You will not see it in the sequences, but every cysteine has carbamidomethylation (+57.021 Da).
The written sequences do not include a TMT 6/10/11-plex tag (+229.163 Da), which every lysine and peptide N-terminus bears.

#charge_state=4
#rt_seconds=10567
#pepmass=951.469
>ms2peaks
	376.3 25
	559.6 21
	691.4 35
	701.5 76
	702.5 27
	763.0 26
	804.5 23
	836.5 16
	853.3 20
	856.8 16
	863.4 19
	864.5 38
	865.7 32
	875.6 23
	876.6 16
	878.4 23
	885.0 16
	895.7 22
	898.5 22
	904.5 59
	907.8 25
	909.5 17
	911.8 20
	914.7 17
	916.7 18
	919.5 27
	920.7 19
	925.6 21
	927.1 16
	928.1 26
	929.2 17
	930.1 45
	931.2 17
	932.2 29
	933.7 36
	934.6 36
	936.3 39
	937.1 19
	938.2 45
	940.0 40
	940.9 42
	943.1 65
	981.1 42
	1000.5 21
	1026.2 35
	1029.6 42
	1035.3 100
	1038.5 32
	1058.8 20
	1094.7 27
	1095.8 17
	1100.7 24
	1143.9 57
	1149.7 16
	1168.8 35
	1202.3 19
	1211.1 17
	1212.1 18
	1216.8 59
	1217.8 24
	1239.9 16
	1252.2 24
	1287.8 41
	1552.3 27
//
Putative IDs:
1. AFAGDIANQLATDAVQIFGGYGFNTEYPVEK with a calcium ion in place of two protons (+37.947 Da); the site is not settled, 40%
Observed mass: 3801.847 Da
Fragment ions:
- 376.3: y1
- 701.5: y4
- 864.5: y5
- 938.2: y14++
- 1058.8: y16++
- 1143.9: y18++
- 691.4: b5
- 804.5: b6
- 875.6: b7
- 1038.5: b18++
- 1029.6: b18-H2O++
- 702.5: y4 13C
- 876.6: b7 13C

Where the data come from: The sample derives from Mus musculus. Sample details: strain: RAW 264.7; material: macrophage cells; extract: streptavidin enrichment of probe-crosslinked proteins. The protease here was trypsin. Fragmentation method: CID. Fragments were measured at unit resolution, so match them within 0.5 m/z.